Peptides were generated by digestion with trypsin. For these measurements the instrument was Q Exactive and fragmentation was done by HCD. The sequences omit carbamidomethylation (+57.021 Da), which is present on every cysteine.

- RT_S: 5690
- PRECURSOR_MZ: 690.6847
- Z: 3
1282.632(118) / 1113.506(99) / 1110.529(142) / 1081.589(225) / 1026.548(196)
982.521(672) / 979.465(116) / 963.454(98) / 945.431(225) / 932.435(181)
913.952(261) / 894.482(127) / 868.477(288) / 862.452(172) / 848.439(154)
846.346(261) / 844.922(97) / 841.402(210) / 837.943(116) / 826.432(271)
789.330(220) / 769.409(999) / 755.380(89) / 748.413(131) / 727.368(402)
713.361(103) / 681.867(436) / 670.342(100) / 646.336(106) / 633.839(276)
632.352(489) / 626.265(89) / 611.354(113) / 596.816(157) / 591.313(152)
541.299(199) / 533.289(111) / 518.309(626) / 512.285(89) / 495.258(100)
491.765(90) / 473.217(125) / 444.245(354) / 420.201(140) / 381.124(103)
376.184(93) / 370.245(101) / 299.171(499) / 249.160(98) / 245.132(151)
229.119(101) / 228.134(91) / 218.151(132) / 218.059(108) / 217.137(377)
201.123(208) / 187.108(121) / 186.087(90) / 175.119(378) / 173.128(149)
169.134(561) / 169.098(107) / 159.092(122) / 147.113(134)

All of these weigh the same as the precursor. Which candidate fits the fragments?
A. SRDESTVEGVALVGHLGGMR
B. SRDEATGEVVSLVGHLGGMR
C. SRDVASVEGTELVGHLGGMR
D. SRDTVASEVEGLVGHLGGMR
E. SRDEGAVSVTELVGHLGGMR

B fits best. Matched ions (b and y): 8 for A, 11 for B, 7 for C, 7 for D and 7 for E.

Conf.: 99%
Peaks accounted for: y7 727.368; y1 175.119; y8 826.432; y18^2 913.952; b8 846.346; b9 945.431; y10 1026.548; y4 420.201; b9^2 473.217; y5 533.289; y6 670.342; b11-H2O 1113.506